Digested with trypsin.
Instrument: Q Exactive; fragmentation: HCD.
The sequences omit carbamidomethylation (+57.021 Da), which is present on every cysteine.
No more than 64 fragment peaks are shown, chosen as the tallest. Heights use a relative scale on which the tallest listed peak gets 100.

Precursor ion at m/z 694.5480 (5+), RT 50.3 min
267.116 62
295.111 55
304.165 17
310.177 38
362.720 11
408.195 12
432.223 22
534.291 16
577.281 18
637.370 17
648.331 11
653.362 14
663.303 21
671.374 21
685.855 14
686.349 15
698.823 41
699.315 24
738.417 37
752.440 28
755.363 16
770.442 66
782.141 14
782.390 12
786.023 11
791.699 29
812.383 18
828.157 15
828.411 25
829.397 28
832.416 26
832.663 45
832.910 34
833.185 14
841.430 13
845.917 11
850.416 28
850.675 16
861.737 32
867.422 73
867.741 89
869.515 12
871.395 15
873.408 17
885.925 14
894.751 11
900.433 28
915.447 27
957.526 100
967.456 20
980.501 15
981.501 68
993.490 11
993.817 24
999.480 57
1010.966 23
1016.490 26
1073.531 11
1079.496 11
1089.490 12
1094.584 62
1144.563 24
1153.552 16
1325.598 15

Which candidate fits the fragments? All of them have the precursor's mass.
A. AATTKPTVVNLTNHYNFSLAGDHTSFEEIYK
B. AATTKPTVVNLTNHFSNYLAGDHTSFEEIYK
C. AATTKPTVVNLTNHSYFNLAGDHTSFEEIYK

AATTKPTVVNLTNHSYFNLAGDHTSFEEIYK, option C. The matched b and y ions number 21 for A, 21 for B and 24 for C.

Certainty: 0.99
Ion assignments: [(310.177, "y2"), (534.291, "y4-18"), (577.281, "y9^2"), (653.362, "b7-18"), (663.303, "y11^2"), (671.374, "b7"), (698.823, "y12^2"), (752.440, "b8-18"), (755.363, "y13^2"), (770.442, "b8"), (791.699, "y20^3"), (812.383, "y14^2"), (828.411, "y6"), (829.397, "y21^3"), (841.430, "b16-17^2"), (867.422, "y22^3"), (869.515, "b9"), (885.925, "y15^2"), (900.433, "y23^3"), (915.447, "y7"), (967.456, "y16^2"), (980.501, "b18^2"), (999.480, "y26^3"), (1010.966, "y17^2"), (1016.490, "y8"), (1079.496, "y18^2"), (1153.552, "y9"), (1325.598, "y11")]